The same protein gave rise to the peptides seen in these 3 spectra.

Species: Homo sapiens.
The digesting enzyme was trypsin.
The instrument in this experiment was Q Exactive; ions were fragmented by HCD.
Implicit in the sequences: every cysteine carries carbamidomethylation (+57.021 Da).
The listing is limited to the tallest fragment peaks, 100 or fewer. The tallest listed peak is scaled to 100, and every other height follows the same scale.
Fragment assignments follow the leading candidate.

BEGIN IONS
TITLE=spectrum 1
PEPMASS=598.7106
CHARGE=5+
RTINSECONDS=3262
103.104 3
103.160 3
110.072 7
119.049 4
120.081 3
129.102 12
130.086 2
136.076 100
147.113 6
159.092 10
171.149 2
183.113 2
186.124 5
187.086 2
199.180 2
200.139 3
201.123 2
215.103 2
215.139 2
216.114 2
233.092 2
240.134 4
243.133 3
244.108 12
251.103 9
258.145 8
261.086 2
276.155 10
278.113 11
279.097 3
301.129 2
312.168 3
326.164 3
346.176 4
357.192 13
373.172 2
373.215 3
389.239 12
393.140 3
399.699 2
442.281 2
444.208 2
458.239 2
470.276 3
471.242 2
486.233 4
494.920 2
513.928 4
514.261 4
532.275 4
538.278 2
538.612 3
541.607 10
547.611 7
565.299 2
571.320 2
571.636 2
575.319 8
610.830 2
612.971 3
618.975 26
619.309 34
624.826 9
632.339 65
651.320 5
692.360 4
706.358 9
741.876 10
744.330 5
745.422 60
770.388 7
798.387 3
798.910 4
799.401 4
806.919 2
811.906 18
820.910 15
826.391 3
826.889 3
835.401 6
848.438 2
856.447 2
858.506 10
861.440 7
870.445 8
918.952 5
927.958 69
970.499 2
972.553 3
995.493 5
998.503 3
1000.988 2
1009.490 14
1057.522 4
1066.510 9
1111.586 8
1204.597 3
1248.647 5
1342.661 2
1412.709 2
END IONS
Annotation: y1 (147.113), y2 (276.155), y3 (389.239), y4 (575.319), y5 (632.339), y6 (745.422), y6²⁺ (373.215), y7 (858.506), y8 (972.553), b2 (186.124), b5 (514.261), b6 (651.320), b6²⁺ (326.164), b7 (798.387), b7²⁺ (399.699), b9 (998.503), b10 (1111.586), b11 (1248.647), b11²⁺ (624.826), b12²⁺ (706.358), b12³⁺ (471.242), b13²⁺ (741.876), b13³⁺ (494.920), b14²⁺ (770.388), b14³⁺ (513.928), b15²⁺ (820.910), b15³⁺ (547.611), b16²⁺ (870.445), b17²⁺ (927.958), b17³⁺ (618.975), b18²⁺ (1009.490), b19²⁺ (1066.510), y1-H2O (129.102), y1-NH3 (130.086), y2-H2O (258.145), b15-H2O²⁺ (811.906), b16-H2O²⁺ (861.440), b17-H2O²⁺ (918.952), int SL-H2O (183.113), int SL (201.123), int VD (215.103), int LE-CO (215.139), int GW-CO (216.114), int LE (243.133), int GW (244.108), int DY-CO (251.103), int YN (278.113), int DY (279.097), int HY (301.129), int LGW (357.192), int GTVD (373.172), int DYN (393.140), int ILGW (470.276), int GWLE (486.233), immonium H (110.072), immonium F (120.081), immonium Y (136.076), immonium W (159.092), b17³⁺ iso1 (619.309)
Peptide: GKQEAHFSLIHYAGTVDYNILGWLEK (confidence 99%)

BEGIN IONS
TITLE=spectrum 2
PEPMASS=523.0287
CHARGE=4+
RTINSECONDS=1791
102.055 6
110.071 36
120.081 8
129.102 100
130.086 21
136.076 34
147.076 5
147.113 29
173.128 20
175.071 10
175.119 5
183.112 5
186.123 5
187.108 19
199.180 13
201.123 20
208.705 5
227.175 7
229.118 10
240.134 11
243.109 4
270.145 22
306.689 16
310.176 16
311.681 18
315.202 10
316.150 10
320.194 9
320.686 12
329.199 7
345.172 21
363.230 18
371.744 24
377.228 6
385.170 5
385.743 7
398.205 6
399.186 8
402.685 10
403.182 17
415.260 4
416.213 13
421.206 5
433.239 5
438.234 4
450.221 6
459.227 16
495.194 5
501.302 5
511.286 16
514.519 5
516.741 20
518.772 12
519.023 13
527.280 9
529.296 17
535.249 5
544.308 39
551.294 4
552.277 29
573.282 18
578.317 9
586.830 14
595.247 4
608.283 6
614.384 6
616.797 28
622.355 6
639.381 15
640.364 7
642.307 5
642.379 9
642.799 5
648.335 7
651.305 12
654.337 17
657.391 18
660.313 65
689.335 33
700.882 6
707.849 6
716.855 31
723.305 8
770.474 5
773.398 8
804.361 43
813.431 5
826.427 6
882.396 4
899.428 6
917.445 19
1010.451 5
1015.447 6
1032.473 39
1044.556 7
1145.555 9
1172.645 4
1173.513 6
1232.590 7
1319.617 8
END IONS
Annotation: y1 (147.113), y2 (310.176), y3 (438.234), y4 (552.277), y5 (689.335), y5²⁺ (345.172), y6 (804.361), y6²⁺ (402.685), y7 (917.445), y7²⁺ (459.227), y8 (1032.473), y8²⁺ (516.741), y9 (1145.555), y9²⁺ (573.282), y10 (1232.590), y10²⁺ (616.797), y11 (1319.617), y11²⁺ (660.313), y12²⁺ (716.855), y13²⁺ (773.398), y17³⁺ (654.337), b2 (186.123), b4 (416.213), b5 (544.308), b6 (657.391), b6²⁺ (329.199), b7 (770.474), b7²⁺ (385.743), b11 (1172.645), b11²⁺ (586.830), b13²⁺ (700.882), b15²⁺ (826.427), b15³⁺ (551.294), b17³⁺ (648.335), y1-H2O (129.102), y1-NH3 (130.086), y2-NH3²⁺ (147.076), y3-NH3 (421.206), y4-NH3 (535.249), y7-H2O (899.428), y7-H2O²⁺ (450.221), y8-NH3 (1015.447), y10-NH3²⁺ (608.283), y11-H2O²⁺ (651.305), y12-H2O²⁺ (707.849), b3-NH3 (270.145), b4-H2O (398.205), b4-NH3 (399.186), b5-NH3 (527.280), b6-H2O (639.381), b6-NH3 (640.364), b6-H2O²⁺ (320.194), b6-NH3²⁺ (320.686), b7-NH3²⁺ (377.228), b11-NH3²⁺ (578.317), prec-NH3⁴⁺ (518.772), int LS-CO (173.128), int SS (175.071), int LS-H2O (183.112), int LL-CO (199.180), int LS (201.123), int LL (227.175), int LD (229.118), int NQ (243.109), int SLD (316.150), int SSLD (403.182), int DHNQ (495.194), immonium E (102.055), immonium H (110.071), immonium Y (136.076), prec-NH3⁴⁺ iso1 (519.023)
Peptide: KGTEKLLSSLDIDHNQYK (confidence 99%)

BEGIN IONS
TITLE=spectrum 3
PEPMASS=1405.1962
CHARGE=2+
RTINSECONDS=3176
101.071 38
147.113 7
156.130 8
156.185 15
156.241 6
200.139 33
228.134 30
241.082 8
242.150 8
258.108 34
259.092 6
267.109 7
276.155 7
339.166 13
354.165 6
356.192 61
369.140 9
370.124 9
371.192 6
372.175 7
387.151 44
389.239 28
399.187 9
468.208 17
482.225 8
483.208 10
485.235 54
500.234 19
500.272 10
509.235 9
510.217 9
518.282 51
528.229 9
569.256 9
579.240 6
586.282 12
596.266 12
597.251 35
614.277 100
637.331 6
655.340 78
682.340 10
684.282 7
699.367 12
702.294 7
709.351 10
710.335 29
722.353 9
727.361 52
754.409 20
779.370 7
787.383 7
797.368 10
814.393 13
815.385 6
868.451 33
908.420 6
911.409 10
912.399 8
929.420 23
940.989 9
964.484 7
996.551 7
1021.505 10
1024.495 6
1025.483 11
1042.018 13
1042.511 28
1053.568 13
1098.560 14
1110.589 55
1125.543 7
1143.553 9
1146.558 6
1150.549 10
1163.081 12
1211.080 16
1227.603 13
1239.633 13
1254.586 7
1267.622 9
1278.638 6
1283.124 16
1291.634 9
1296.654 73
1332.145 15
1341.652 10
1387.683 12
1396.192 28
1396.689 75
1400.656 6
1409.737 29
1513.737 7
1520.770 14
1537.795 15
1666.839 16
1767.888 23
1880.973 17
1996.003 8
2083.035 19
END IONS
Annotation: y1 (147.113), y2 (276.155), y3 (389.239), y4 (518.282), y5 (655.340), y6 (754.409), y7 (868.451), y8 (996.551), y9 (1053.568), y10 (1110.589), y11 (1239.633), y12 (1296.654), y13 (1409.737), y14 (1537.795), y15 (1666.839), y16 (1767.888), y17 (1880.973), y17²⁺ (940.989), y18 (1996.003), y19 (2083.035), y19²⁺ (1042.018), y20²⁺ (1098.560), y21²⁺ (1163.081), y22²⁺ (1227.603), y23²⁺ (1291.634), b2 (228.134), b3 (356.192), b4 (485.235), b5 (614.277), b6 (727.361), b7 (814.393), b8 (929.420), b9 (1042.511), b10 (1143.553), b12 (1400.656), b13 (1513.737), b21²⁺ (1146.558), b22²⁺ (1211.080), b23²⁺ (1267.622), b24²⁺ (1332.145), y4-H2O (500.272), y5-H2O (637.331), y12-H2O (1278.638), y14-NH3 (1520.770), y23-NH3²⁺ (1283.124), b3-NH3 (339.166), b4-NH3 (468.208), b5-H2O (596.266), b5-NH3 (597.251), b6-H2O (709.351), b6-NH3 (710.335), b7-NH3 (797.368), b8-H2O (911.409), b8-NH3 (912.399), b9-H2O (1024.495), b9-NH3 (1025.483), b10-H2O (1125.543), b11-H2O (1254.586), a2 (200.139), a5 (586.282), a6 (699.367), prec-H2O²⁺ (1396.192), prec-NH3²⁺ (1396.689), int EE-H2O (241.082), int LQ (242.150), int QE (258.108), int EE (259.092), int HE (267.109), int EEI-H2O (354.165), int QEE-H2O (369.140), int LQE (371.192), int EEI (372.175), int QEE (387.151), int LQEE (500.234), int HELE (509.235), immonium Q (101.071)
Peptide: NLQEEISDLTEQLGEGGKNVHELEK (confidence 99%)

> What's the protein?
Myosin-6 (MYH6, P13533).